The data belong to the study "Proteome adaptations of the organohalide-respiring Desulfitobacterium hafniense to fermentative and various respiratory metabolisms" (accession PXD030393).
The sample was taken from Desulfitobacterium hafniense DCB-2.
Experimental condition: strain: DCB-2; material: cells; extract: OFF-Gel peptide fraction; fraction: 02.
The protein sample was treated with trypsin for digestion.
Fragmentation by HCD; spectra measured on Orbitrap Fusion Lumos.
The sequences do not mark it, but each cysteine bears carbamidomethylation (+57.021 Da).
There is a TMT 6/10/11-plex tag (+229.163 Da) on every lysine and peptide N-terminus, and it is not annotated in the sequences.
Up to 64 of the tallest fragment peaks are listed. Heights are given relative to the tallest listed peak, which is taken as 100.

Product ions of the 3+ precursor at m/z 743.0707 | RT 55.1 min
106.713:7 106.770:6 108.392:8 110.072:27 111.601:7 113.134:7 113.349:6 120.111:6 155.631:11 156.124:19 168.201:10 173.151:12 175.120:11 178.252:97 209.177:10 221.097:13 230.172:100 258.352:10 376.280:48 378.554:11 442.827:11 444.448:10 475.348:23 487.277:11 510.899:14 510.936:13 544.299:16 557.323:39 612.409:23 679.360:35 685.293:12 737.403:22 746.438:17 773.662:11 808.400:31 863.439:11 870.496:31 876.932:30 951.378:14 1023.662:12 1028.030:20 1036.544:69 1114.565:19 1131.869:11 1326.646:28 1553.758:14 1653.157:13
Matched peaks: 376.280 -> y1; 475.348 -> y2; 612.409 -> y3; 870.496 -> y5; 1114.565 -> y7; 1326.646 -> y9; 487.277 -> b3; 544.299 -> b4; 557.323 -> b7^2+; 679.360 -> b9^2+; 808.400 -> b11^2+; 876.932 -> b12^2+; 737.403 -> precursor-NH3^3+; 110.072 -> H immonium; 230.172 -> intact tag
Top candidate: AGEGKPDEDEEHVK (almost certain)
Modified residues: only the fixed ones | Monoisotopic mass: 2226.1737 Da | Precursor error: +7.4 ppm | Matched intensity: 49% | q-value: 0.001 | Protein match: Transcriptional regulator, AbrB family (Dhaf_0133, B8FZB9) | Measured neutral mass: 2226.190 Da